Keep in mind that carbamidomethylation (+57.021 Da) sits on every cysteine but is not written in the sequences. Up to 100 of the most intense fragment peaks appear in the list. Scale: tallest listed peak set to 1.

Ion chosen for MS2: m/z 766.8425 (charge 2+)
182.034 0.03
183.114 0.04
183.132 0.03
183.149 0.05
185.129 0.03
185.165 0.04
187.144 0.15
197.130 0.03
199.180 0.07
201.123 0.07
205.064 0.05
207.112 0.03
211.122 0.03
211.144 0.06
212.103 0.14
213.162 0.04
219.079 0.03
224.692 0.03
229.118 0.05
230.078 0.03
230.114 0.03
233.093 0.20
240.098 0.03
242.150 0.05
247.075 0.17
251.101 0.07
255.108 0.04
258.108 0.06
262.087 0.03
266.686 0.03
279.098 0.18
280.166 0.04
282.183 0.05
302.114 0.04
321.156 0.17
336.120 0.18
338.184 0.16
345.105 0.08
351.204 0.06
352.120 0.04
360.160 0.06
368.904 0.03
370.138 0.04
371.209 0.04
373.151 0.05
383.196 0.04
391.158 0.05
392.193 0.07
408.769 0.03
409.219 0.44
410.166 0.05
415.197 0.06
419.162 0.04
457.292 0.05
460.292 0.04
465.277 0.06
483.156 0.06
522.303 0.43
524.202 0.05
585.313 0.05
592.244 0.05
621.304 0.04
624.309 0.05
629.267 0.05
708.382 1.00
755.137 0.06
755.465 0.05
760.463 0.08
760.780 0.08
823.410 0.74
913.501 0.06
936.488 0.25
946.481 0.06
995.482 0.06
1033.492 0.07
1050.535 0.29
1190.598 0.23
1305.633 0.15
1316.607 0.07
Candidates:
1. YDGM(ox)NLDWLAYR 99%
Mods: oxidation on M4; Monoisotopic mass: 1531.6766 Da; Precursor mass error: -4.0 ppm; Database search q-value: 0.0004; Precursor neutral mass: 1531.670 Da; Order not shown by the fragments: Y1-D2, Y11-R12
Matched peaks: y5 708.382; y6 823.410; y3 409.219; y4 522.303; y8 1050.535; y7 936.488; y10-CH4SO 1190.598; b3 336.120; b2 279.098; y2-NH3 321.156; y2 338.184; int. LD-CO 201.123; y3-NH3 392.193; a2 251.101; b4 483.156; int. LDW 415.197; int. GM(ox) 205.064; int. LD 229.118; int. WLA 371.209; int. DW 302.114; int. M(ox)N 262.087; int. LA 185.129

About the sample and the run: Conditions of this sample: organism: Escherichia coli prey with Bdellovibrio bacteriovorus predator; strain: B. bacteriovorus HD100 Δbd0875 on E. coli S17-1; material: empty bdelloplasts enriched by Percoll gradient; genotype: predator deletion of bd0875 (MIDAS adhesin). The proteins had been digested by trypsin. Data were collected with HCD fragmentation on Q Exactive.